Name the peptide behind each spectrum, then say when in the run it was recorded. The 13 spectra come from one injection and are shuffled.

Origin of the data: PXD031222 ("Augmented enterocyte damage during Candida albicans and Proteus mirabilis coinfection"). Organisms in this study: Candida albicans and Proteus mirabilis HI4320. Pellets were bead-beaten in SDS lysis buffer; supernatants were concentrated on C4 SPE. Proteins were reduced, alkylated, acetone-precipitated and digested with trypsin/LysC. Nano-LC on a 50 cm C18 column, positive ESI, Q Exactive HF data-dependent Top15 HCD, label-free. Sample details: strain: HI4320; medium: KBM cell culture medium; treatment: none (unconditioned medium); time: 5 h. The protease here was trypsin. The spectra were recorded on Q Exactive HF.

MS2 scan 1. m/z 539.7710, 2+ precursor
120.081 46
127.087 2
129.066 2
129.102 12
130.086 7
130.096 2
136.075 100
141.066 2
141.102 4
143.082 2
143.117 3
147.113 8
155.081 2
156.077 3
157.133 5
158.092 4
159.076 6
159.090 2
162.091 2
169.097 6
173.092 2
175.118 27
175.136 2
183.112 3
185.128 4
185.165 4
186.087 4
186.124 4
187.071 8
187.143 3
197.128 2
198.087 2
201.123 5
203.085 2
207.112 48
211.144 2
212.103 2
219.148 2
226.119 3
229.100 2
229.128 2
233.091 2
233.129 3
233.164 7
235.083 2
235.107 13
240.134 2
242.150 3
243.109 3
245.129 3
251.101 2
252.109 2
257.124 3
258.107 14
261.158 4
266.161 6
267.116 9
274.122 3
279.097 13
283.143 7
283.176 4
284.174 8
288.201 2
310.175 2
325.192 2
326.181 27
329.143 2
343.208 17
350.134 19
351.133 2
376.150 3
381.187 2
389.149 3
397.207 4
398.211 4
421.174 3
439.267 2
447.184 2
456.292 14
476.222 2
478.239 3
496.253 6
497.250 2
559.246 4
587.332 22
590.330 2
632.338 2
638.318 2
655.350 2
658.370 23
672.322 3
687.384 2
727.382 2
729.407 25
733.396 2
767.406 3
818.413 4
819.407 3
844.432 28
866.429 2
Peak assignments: 136.075 [immonium Y] | 141.102 [internal PA-CO] | 143.082 [internal AA] | 158.092 [y1-NH3] | 159.076 [internal DA-CO] | 169.097 [internal PA] | 175.118 [y1] | 187.071 [internal DA] | 203.085 [internal AM] | 207.112 [a2] | 211.144 [internal LP] | 229.128 [y2-NH3] | 235.107 [b2] | 251.101 [internal YD-CO] | 258.107 [internal DAA] | 274.122 [internal AAM] | 279.097 [internal YD] | 326.181 [y3-NH3] | 343.208 [y3] | 350.134 [b3] | 389.149 [internal DAAM] | 421.174 [b4] | 439.267 [y4-NH3] | 456.292 [y4] | 587.332 [y5] | 658.370 [y6] | 729.407 [y7] | 844.432 [y8]
Potential peptides:
#1 AYDAAMLPAR (confidence 99%)
tR = 47.2 min

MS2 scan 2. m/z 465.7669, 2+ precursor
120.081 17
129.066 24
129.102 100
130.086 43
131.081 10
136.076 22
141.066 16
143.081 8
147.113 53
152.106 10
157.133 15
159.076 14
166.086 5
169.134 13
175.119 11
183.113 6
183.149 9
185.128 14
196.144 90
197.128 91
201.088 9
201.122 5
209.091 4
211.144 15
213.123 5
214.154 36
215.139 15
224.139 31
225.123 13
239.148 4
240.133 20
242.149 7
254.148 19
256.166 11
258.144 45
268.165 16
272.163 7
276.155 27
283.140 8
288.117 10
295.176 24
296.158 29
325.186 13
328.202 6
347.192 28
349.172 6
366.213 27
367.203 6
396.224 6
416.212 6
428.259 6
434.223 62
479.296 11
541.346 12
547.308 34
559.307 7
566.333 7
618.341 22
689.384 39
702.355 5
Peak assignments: 129.102 [y1-H2O] | 130.086 [y1-NH3] | 131.081 [internal SA-CO] | 141.066 [internal SA-H2O] | 143.081 [internal AA] | 147.113 [y1] | 157.133 [internal LA-CO] | 159.076 [internal SA] | 183.113 [internal LS-H2O] | 185.128 [internal LA] | 201.088 [internal AE] | 201.122 [internal LS] | 214.154 [a2] | 224.139 [b2-H2O] | 225.123 [b2-NH3] | 242.149 [b2] | 254.148 [internal ALS-H2O] | 256.166 [internal LAA] | 258.144 [y2-H2O] | 272.163 [internal ALS] | 276.155 [y2] | 288.117 [internal SAE] | 295.176 [b3-H2O] | 296.158 [b3-NH3] | 347.192 [y3] | 366.213 [b4-H2O] | 416.212 [y4-H2O] | 434.223 [y4] | 479.296 [b5-H2O] | 547.308 [y5] | 566.333 [b6-H2O] | 618.341 [y6] | 689.384 [y7]
Potential peptides:
#1 QLAALSAEK (confidence 99%)
tR = 25.4 min

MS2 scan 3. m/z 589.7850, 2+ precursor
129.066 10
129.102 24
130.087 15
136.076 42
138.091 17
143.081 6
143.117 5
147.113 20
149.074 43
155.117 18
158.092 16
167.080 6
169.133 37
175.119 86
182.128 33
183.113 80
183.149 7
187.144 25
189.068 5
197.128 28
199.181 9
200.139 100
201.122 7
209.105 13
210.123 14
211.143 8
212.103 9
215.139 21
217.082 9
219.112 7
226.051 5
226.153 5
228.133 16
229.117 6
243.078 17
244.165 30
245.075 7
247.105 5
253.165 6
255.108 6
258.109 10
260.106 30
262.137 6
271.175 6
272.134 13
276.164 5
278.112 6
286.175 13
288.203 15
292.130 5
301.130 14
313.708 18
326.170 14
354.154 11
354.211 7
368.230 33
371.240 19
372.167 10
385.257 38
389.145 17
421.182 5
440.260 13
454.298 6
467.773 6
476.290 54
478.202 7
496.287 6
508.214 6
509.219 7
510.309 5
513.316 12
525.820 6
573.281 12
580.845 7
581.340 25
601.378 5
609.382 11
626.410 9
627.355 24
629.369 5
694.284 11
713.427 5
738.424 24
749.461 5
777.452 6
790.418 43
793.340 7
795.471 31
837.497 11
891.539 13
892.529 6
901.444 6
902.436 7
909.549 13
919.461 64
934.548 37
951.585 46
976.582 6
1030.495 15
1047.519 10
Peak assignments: 136.076 [immonium Y] | 158.092 [y1-NH3] | 175.119 [y1] | 243.078 [b2-NH3] | 260.106 [b2] | 271.175 [y2-NH3] | 288.203 [y2] | 368.230 [y3-NH3] | 385.257 [y3] | 389.145 [b3] | 496.287 [y4-NH3] | 513.316 [y4] | 627.355 [y5] | 790.418 [y6] | 901.444 [y7-H2O] | 902.436 [y7-NH3] | 919.461 [y7] | 1030.495 [y8-NH3] | 1047.519 [y8]
Potential peptides:
#1 MQEYNQPLR (confidence 99%)
tR = 27.1 min

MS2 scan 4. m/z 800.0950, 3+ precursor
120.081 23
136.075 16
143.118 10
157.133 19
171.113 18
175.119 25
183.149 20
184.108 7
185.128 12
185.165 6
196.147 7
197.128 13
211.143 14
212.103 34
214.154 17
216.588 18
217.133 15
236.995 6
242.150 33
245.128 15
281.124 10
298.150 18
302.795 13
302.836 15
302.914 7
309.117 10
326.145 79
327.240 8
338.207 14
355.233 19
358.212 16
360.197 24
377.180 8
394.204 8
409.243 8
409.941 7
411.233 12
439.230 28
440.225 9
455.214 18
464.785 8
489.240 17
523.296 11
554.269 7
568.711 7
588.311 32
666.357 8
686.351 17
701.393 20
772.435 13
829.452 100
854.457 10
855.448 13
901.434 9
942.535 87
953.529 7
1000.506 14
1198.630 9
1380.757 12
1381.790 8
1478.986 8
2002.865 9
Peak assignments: 136.075 [immonium Y] | 143.118 [internal IG-CO] | 157.133 [internal LA-CO] | 171.113 [internal IG] | 175.119 [y1] | 184.108 [internal PN-CO] | 185.128 [internal LA] | 197.128 [internal VP] | 212.103 [internal PN] | 214.154 [a2] | 242.150 [b2] | 326.145 [internal PNN] | 327.240 [a3] | 338.207 [b3-NH3] | 355.233 [b3] | 360.197 [y3] | 409.243 [b4-NH3] | 439.230 [internal PNNI] | 489.240 [y4] | 588.311 [y5] | 686.351 [b6-NH3] | 701.393 [y6] | 772.435 [y7] | 829.452 [y8] | 901.434 [b8-H2O] | 942.535 [y9] | 1000.506 [b9-H2O] | 1380.757 [y13]
Potential peptides:
#1 QLLANYESVPNNIIGAIVEANR (confidence 99%)
tR = 164.5 min

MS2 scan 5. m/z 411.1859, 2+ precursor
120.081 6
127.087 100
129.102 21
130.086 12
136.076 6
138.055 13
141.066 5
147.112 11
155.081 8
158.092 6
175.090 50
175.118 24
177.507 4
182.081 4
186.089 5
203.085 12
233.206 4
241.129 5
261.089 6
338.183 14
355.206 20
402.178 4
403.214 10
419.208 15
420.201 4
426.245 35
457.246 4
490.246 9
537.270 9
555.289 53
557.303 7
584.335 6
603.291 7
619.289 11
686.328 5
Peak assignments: 158.092 [y1-NH3] | 175.090 [a2] | 175.118 [y1] | 203.085 [b2] | 355.206 [y3-CH4SO] | 402.178 [prec-H2O++] | 419.208 [y3] | 426.245 [y4-CH4SO] | 490.246 [y4] | 555.289 [y5-CH4SO] | 619.289 [y5] | 686.328 [y6-CH4SO]
Potential peptides:
#1 AMEAPM[Oxidation]R (confidence 99%)
tR = 17.9 min

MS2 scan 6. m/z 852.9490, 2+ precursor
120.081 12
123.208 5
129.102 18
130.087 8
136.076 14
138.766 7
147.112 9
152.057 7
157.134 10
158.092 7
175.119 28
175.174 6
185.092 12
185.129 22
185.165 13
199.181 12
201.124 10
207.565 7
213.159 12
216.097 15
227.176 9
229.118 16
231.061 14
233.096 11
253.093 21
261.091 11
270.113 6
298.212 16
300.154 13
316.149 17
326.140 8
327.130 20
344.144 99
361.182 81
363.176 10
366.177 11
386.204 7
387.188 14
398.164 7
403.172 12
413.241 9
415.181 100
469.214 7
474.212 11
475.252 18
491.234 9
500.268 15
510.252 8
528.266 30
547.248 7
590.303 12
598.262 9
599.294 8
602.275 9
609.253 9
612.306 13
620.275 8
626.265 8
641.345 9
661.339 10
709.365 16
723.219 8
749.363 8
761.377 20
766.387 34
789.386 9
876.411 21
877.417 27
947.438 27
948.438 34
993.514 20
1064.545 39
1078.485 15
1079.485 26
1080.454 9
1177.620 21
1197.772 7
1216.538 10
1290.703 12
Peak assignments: 129.102 [y1-H2O] | 130.087 [y1-NH3] | 147.112 [y1] | 157.134 [internal LA-CO] | 185.129 [internal LA] | 199.181 [internal LI-CO] | 201.124 [internal DL-CO] | 227.176 [internal LI] | 229.118 [internal DL] | 231.061 [b2] | 298.212 [internal LAL] | 300.154 [internal DLA] | 316.149 [a3] | 326.140 [b3-H2O] | 344.144 [b3] | 363.176 [internal GPHA] | 386.204 [y3-H2O] | 387.188 [y3-NH3] | 413.241 [internal DLAL] | 415.181 [b4] | 475.252 [y4] | 500.268 [a5] | 510.252 [b5-H2O] | 528.266 [b5] | 612.306 [y5] | 641.345 [b6] | 709.365 [y6] | 749.363 [y7-NH3] | 766.387 [y7] | 877.417 [y8-NH3] | 993.514 [y9] | 1064.545 [y10] | 1177.620 [y11] | 1290.703 [y12]
Potential peptides:
#1 DDLALIAVQGPHAQEK (confidence 99%)
Another precursor seems to contribute: EMLDHMADTLADGER, charge 2, m/z 852.37; its peaks: 175.119 [y1] | 261.091 [b2] | 361.182 [y3] | 547.248 [y5] | 761.377 [y7] | 947.438 [y9] | 1078.485 [y10]
tR = 73.6 min

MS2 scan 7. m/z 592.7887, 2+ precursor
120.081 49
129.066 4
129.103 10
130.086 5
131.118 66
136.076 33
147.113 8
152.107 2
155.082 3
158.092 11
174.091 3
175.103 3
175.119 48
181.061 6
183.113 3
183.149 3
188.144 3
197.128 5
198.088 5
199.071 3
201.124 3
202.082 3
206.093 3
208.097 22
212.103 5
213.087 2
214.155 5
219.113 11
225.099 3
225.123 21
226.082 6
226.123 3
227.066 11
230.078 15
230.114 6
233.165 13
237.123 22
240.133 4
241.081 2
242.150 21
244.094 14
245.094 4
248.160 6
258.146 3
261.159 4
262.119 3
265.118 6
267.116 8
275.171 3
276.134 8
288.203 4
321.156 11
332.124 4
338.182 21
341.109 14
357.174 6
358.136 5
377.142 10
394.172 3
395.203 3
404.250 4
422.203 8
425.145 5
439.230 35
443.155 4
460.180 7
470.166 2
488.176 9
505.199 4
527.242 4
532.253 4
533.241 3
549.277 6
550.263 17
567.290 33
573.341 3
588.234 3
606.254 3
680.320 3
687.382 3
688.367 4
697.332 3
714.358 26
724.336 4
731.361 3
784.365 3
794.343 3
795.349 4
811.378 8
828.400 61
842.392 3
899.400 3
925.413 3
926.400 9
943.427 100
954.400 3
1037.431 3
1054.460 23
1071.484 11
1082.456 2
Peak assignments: 120.081 [immonium F] | 136.076 [immonium Y] | 158.092 [y1-NH3] | 175.119 [y1] | 202.082 [internal DN-CO] | 212.103 [internal QT-H2O] | 214.155 [a2] | 225.123 [b2-NH3] | 230.078 [internal DN] | 230.114 [internal QT] | 237.123 [internal TY-CO] | 242.150 [b2] | 244.094 [internal QD] | 262.119 [internal NF] | 265.118 [internal TY] | 276.134 [internal FQ] | 321.156 [y2-NH3] | 338.182 [y2] | 357.174 [b3] | 358.136 [internal QDN] | 422.203 [y3-NH3] | 439.230 [y3] | 527.242 [y8-H2O++] | 549.277 [y4-H2O] | 550.263 [y4-NH3] | 567.290 [y4] | 697.332 [y5-NH3] | 714.358 [y5] | 811.378 [y6-NH3] | 828.400 [y6] | 925.413 [y7-H2O] | 926.400 [y7-NH3] | 943.427 [y7] | 1054.460 [y8-NH3] | 1071.484 [y8]
Potential peptides:
#1 LQDNFQTYR (confidence 99%)
tR = 37.2 min

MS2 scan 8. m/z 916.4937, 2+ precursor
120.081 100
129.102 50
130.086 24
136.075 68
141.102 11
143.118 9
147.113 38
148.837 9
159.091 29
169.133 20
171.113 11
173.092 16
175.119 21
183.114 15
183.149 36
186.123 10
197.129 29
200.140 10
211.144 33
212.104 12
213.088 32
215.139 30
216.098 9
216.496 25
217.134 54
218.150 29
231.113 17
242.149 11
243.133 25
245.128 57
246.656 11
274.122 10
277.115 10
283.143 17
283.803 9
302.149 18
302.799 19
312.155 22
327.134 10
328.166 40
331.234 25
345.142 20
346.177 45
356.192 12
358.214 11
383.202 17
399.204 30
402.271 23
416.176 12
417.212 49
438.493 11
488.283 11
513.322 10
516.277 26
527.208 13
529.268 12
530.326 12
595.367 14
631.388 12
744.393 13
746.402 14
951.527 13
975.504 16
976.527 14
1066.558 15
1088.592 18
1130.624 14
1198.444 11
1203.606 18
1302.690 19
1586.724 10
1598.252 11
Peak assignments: 120.081 [immonium F] | 129.102 [y1-H2O] | 130.086 [y1-NH3] | 147.113 [y1] | 183.149 [a2] | 200.140 [y2-H2O] | 211.144 [b2] | 218.150 [y2] | 328.166 [internal PFT-H2O] | 331.234 [y3] | 345.142 [internal TQD] | 346.177 [internal PFT] | 358.214 [b3] | 402.271 [y4] | 416.176 [internal DTQA] | 417.212 [internal PFTA] | 530.326 [y5] | 744.393 [b7] | 746.402 [y7] | 975.504 [y9] | 1088.592 [y10] | 1203.606 [y11] | 1302.690 [y12]
Potential peptides:
#1 IPFTAVDLTQDTQALAK (confidence 99%)
tR = 142.9 min

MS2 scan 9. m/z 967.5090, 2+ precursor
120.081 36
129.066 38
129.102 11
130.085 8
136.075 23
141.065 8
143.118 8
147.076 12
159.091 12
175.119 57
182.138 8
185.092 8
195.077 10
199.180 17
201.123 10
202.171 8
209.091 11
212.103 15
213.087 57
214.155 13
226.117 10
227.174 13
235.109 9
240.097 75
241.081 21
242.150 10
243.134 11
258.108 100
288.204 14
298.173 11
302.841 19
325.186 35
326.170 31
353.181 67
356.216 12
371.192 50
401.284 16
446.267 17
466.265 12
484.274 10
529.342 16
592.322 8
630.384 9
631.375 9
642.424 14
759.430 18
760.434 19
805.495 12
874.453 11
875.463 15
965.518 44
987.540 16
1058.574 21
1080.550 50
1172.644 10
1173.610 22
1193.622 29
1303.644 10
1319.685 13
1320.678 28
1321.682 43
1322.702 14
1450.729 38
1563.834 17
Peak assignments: 136.075 [immonium Y] | 175.119 [y1] | 199.180 [internal LL-CO] | 214.155 [internal QL-CO] | 227.174 [internal LL] | 240.097 [b2-H2O] | 241.081 [b2-NH3] | 242.150 [internal QL] | 243.134 [internal LE] | 258.108 [b2] | 288.204 [y2] | 353.181 [b3-H2O] | 356.216 [internal LLE] | 371.192 [b3] | 401.284 [y3] | 466.265 [b4-H2O] | 484.274 [b4] | 529.342 [y4] | 642.424 [y5] | 805.495 [y6] | 965.518 [y7] | 1080.550 [y8] | 1193.622 [y9] | 1321.682 [y10] | 1450.729 [y11] | 1563.834 [y12]
Potential peptides:
#1 EQLLEQIDC[Carbamidomethyl]YLQLLR (confidence 99%)
tR = 178.0 min

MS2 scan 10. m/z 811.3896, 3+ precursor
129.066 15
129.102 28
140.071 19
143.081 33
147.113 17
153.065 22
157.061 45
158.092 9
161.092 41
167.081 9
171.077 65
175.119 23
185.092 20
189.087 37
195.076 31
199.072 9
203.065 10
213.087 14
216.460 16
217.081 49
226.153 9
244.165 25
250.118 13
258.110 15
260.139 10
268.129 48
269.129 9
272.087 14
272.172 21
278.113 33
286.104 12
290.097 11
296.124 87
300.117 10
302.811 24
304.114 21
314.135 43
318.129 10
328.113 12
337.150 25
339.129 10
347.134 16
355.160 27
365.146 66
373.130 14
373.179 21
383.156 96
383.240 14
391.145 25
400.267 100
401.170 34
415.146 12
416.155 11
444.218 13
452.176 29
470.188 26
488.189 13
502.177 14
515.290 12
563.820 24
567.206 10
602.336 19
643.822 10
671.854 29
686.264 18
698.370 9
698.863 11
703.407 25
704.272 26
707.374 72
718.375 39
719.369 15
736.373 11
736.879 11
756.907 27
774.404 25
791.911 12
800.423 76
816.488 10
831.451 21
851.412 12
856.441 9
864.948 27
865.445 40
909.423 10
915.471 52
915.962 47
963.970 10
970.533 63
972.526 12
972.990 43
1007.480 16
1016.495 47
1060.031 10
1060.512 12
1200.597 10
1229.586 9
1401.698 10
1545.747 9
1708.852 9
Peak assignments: 129.102 [y1-H2O] | 147.113 [y1] | 161.092 [internal TS-CO] | 171.077 [internal TS-H2O] | 185.092 [a2] | 189.087 [internal TS] | 195.076 [b2-H2O] | 199.072 [internal DT-H2O] | 203.065 [internal SD] | 213.087 [b2] | 217.081 [internal DT] | 226.153 [y2-H2O] | 244.165 [y2] | 272.087 [internal SSD-H2O] | 286.104 [internal SDT-H2O] | 290.097 [internal SSD] | 296.124 [b3-H2O] | 300.117 [internal TES-H2O] | 304.114 [internal SDT] | 314.135 [b3] | 318.129 [internal TES] | 383.156 [b4-H2O] | 383.240 [y3-NH3] | 391.145 [internal TSSD] | 400.267 [y3] | 401.170 [b4] | 444.218 [internal ASER] | 470.188 [b5-H2O] | 515.290 [y4] | 563.820 [y10++] | 671.854 [y12++] | 686.264 [b7-H2O] | 698.370 [y13-H2O++] | 698.863 [y13-NH3++] | 704.272 [b7] | 707.374 [y13++] | 756.907 [y14++] | 774.404 [y7] | 791.911 [y15-NH3++] | 800.423 [y15++] | 856.441 [y8-NH3] | 864.948 [y16++] | 865.445 [y16++ isotope] | 915.471 [y17++] | 963.970 [y18-H2O++] | 970.533 [y9] | 972.990 [y18++] | 1007.480 [y19-H2O++] | 1016.495 [y19++] | 1060.031 [y20++]
Potential peptides:
#1 [Gln->pyro-Glu]-QTTSSDTESVASERPVTASDRPK (confidence 99%)
tR = 29.7 min

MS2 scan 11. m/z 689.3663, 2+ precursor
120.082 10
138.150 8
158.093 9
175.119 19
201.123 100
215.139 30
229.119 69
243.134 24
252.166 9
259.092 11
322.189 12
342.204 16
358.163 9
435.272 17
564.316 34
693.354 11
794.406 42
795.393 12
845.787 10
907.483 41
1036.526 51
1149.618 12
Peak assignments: 120.082 [immonium F] | 158.093 [y1-NH3] | 175.119 [y1] | 201.123 [a2] | 215.139 [internal LT] | 229.119 [b2] | 243.134 [internal IE] | 259.092 [internal EE] | 322.189 [y2] | 342.204 [b3] | 435.272 [y3] | 564.316 [y4] | 693.354 [y5] | 794.406 [y6] | 907.483 [y7] | 1036.526 [y8] | 1149.618 [y9]
Potential peptides:
#1 DLIELTEELFR (confidence 99%)
tR = 178.2 min

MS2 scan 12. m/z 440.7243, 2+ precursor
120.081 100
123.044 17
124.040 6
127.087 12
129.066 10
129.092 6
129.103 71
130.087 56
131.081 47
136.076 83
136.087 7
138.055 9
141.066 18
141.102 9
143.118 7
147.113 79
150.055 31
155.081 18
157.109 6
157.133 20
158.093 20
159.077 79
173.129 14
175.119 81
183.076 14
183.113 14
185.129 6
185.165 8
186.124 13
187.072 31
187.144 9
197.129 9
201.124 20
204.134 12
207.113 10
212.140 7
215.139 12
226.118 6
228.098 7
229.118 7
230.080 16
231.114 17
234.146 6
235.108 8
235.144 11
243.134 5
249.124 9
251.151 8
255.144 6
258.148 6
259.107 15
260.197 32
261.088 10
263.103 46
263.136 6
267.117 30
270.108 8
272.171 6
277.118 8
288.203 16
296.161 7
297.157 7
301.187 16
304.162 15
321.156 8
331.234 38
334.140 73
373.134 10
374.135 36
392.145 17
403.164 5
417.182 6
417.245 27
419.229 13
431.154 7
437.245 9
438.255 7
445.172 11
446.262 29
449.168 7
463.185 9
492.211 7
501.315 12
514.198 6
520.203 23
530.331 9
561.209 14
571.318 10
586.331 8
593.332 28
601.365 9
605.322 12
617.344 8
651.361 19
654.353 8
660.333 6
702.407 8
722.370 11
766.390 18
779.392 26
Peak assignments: 120.081 [immonium F] | 129.103 [y1-H2O] | 130.087 [y1-NH3] | 131.081 [a2] | 141.066 [b2-H2O] | 147.113 [y1] | 159.077 [b2] | 260.197 [y2] | 270.108 [b3-H2O] | 331.234 [y3] | 334.140 [internal GEF] | 374.135 [internal EFD-H2O] | 392.145 [internal EFD] | 417.182 [b4-H2O] | 446.262 [y4] | 449.168 [internal GEFD] | 463.185 [internal EFDA] | 593.332 [y5] | 722.370 [y6] | 779.392 [y7]
Potential peptides:
#1 TGEFDAIK (confidence 99%)
tR = 31.7 min

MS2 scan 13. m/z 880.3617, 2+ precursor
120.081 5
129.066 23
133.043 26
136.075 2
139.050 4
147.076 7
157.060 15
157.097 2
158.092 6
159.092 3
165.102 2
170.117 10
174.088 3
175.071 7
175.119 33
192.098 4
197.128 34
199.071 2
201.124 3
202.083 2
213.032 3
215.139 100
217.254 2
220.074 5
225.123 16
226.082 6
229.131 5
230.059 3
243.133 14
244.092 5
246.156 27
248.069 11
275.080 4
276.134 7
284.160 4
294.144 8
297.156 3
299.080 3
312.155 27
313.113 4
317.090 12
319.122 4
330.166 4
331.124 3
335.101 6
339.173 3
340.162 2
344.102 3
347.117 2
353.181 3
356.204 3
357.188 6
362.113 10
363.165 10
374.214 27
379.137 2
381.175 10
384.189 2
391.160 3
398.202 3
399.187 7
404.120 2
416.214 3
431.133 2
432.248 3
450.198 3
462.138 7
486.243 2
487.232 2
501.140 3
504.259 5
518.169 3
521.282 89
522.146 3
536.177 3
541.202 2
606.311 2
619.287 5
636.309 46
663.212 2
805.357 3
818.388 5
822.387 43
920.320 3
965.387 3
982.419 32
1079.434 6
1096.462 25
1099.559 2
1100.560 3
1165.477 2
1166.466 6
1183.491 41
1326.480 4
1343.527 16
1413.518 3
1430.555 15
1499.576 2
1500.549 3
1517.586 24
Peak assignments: 120.081 [immonium F] | 133.043 [immonium C(cam)] | 147.076 [internal SS-CO] | 157.060 [internal SS-H2O] | 158.092 [y1-NH3] | 159.092 [immonium W] | 174.088 [internal SN-CO] | 175.071 [internal SS] | 175.119 [y1] | 201.124 [internal IS] | 202.083 [internal SN] | 215.139 [a2] | 220.074 [internal SC[Carbamidomethyl]-CO] | 225.123 [b2-H2O] | 229.131 [y2-NH3] | 230.059 [internal SC[Carbamidomethyl]-H2O] | 243.133 [b2] | 246.156 [y2] | 248.069 [internal SC[Carbamidomethyl]] | 275.080 [internal NC[Carbamidomethyl]] | 276.134 [internal FQ] | 312.155 [b3-H2O] | 317.090 [internal SSC[Carbamidomethyl]-H2O] | 319.122 [internal C[Carbamidomethyl]W-CO] | 330.166 [b3] | 335.101 [internal SSC[Carbamidomethyl]] | 344.102 [internal C[Carbamidomethyl]SN-H2O] | 347.117 [internal C[Carbamidomethyl]W] | 356.204 [y3-H2O] | 357.188 [y3-NH3] | 362.113 [internal C[Carbamidomethyl]SN] | 374.214 [y3] | 391.160 [internal DFQ] | 399.187 [b4-H2O] | 504.259 [y4-NH3] | 521.282 [y4] | 522.146 [internal C[Carbamidomethyl]SNC[Carbamidomethyl]] | 619.287 [y5-NH3] | 636.309 [y5] | 805.357 [y6-NH3] | 822.387 [y6] | 920.320 [b8-H2O] | 965.387 [y7-NH3] | 982.419 [y7] | 1079.434 [y8-NH3] | 1096.462 [y8] | 1165.477 [y9-H2O] | 1166.466 [y9-NH3] | 1183.491 [y9] | 1343.527 [y10] | 1413.518 [y11-NH3] | 1430.555 [y11] | 1499.576 [y12-H2O] | 1500.549 [y12-NH3] | 1517.586 [y12]
Potential peptides:
#1 EISSC[Carbamidomethyl]SNC[Carbamidomethyl]WDFQAR (confidence 99%)
tR = 70.1 min